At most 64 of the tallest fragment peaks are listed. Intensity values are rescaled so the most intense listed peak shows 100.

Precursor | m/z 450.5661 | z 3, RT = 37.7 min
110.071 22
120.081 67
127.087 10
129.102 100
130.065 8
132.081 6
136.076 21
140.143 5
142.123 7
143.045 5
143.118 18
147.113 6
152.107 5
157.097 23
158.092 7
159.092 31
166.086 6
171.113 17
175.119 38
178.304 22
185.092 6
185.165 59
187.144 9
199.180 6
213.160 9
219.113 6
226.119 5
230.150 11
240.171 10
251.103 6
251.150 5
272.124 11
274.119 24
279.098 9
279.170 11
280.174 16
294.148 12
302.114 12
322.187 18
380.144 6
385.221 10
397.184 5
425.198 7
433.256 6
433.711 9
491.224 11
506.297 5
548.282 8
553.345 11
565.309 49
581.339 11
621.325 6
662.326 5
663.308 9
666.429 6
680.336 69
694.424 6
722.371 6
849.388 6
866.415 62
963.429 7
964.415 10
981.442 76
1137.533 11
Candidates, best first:
1. VLGVDWDDKFR, 99%
Precursor mass error: -0.8 ppm
Explained intensity: 72%
Bond coverage: 7 of 10
Source protein: AAA+ ATPase domain-containing protein (O3P69_001483, A0AAW0UXR1)
Taxon: Scylla paramamosain
Neutral mass: 1348.676 Da
Specificity: one end was not made by the enzyme
Residues the ladder does not order: V1-L2, G3-V4, D8-K9
What each peak is: {"imm. F": 120.081, "internal GV-CO": 129.102, "internal LG-CO": 143.118, "internal GV": 157.097, "y1-NH3": 158.092, "imm. W": 159.092, "internal LG": 171.113, "y1": 175.119, "a2": 185.165, "b2": 213.160, "internal GVD": 272.124, "internal DW-CO": 274.119, "internal DW": 302.114, "y2": 322.187, "y6-NH3(2+)": 425.198, "y3-NH3": 433.256, "y6(2+)": 433.711, "y7(2+)": 491.224, "y4-NH3": 548.282, "y4": 565.309, "y5-H2O": 662.326, "y5-NH3": 663.308, "y5": 680.336, "y6-NH3": 849.388, "y6": 866.415, "y7-H2O": 963.429, "y7-NH3": 964.415, "y7": 981.442, "y9": 1137.533}

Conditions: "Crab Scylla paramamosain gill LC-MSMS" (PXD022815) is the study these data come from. The sample was sourced from Scylla paramamosain. Label-free proteomics of mud crab gills to study responses to low (5 ppt) and high (33 ppt) salinity compared with 25 ppt control, after 6 hours and 10 days of exposure. Three individuals per group were sampled. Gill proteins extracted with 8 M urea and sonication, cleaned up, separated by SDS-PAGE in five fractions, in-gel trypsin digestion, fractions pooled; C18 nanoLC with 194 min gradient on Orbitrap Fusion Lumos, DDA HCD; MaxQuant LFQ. Digestion: trypsin. Fragmentation: HCD; instrument: Orbitrap Fusion Lumos.